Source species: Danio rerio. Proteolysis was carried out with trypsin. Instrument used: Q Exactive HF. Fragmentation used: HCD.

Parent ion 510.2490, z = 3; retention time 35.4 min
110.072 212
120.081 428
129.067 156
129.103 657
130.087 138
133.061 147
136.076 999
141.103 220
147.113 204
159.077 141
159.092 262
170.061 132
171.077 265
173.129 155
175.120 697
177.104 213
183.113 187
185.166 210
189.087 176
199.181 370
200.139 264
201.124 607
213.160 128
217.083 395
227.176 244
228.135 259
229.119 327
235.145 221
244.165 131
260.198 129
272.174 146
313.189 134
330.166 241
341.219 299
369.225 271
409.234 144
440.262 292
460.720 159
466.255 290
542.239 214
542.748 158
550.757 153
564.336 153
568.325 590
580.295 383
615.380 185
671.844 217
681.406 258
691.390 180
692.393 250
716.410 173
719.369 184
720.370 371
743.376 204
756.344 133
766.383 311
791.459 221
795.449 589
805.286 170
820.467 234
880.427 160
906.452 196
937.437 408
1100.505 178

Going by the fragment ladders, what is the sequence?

Converting the precursor at m/z 510.2490 (3+) to neutral mass gives 1527.725 Da.

Start at 19.018 (water plus a proton) and follow the y series from the C-terminus:
y1 175.120: +156.102 = R
y3 409.234: +234.114 = a gap that fits A + Y, or F + S, or H + P (order open)
y4 466.255: +57.021 = G
y5 580.295: +114.040 = N
y6 766.383: +186.088 = W
y7 880.427: +114.044 = N
y8 937.437: +57.010 = G
y9 1100.505: +163.068 = Y
From: last y ion; to: whole peptide (MH+); difference: 428.23 = residues left unassigned

Starting from a proton (1.007), the b series reads from the N-terminus:
b2 217.083: +216.076 = a gap that fits D + T, or E + S (order open)
b3 330.166: +113.083 = L/I

Between the cleavages of b 330.166 and y 1100.505, by the precursor mass: 99.07 = V

Result: [216.076 Da]LVYGNWNG[234.114 Da]R, incomplete where a mass is shown. Any L could be I.

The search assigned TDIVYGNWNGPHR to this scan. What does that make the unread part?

216.076: TD, 216.075 by calculation
234.114: PH, 234.112 by calculation
The whole peptide comes to 1527.722 Da, against 1527.725 measured.

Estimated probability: 99%
Peak assignments: 110.072 [imm. H], 136.076 [imm. Y], 159.092 [imm. W], 175.120 [y1], 189.087 [a2], 217.083 [b2], 330.166 [b3], 409.234 [y3], 466.255 [y4], 542.239 [y9-NH3(2+)], 550.757 [y9(2+)], 580.295 [y5], 766.383 [y6], 880.427 [y7], 937.437 [y8], 1100.505 [y9]